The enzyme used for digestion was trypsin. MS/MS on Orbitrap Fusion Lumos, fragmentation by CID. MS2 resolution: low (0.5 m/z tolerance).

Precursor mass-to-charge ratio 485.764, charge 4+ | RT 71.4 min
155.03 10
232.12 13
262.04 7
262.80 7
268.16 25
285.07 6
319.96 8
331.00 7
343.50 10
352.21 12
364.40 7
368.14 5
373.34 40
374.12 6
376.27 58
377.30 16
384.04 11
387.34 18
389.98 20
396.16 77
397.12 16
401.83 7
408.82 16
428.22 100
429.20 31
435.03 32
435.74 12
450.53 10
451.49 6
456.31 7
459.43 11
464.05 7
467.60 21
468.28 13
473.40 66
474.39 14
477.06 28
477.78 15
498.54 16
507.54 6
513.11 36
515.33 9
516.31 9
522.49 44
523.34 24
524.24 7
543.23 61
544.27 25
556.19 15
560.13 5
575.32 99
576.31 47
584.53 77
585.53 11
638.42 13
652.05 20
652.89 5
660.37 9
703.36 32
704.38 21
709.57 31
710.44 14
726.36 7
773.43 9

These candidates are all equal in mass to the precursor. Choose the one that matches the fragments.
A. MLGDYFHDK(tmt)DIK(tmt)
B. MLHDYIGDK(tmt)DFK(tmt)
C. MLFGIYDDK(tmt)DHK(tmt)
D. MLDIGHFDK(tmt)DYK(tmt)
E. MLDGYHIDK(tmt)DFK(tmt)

B, namely MLHDYIGDK(tmt)DFK(tmt).

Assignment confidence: near certain, 99%
Assigned peaks:
y1: 376.27
y3: 638.42
y3²⁺: 319.96
y4²⁺: 498.54
y6²⁺: 584.53
b5: 660.37
b6: 773.43
b6²⁺: 387.34
b9²⁺: 652.05
b9³⁺: 435.03
b10²⁺: 709.57
b11³⁺: 522.49
b8²⁺ or b10³⁺: 473.40
y1 iso1: 377.30